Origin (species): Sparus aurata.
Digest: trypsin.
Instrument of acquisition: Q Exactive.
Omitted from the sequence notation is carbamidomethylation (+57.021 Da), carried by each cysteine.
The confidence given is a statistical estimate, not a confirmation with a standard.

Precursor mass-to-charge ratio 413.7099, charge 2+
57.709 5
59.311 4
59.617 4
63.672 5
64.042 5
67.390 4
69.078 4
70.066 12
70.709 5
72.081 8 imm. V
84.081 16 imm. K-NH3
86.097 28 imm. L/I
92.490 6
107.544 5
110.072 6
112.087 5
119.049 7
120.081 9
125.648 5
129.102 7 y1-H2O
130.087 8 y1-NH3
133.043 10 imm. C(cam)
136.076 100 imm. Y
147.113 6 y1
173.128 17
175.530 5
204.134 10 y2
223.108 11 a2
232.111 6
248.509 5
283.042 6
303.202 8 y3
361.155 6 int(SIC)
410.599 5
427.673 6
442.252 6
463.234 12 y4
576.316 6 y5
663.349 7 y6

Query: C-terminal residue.
K (lysine).

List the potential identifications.
YSICVGK (confident)

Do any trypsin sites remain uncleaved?
No.

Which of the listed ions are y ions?
y1, y2, y3, y4, y5 and y6.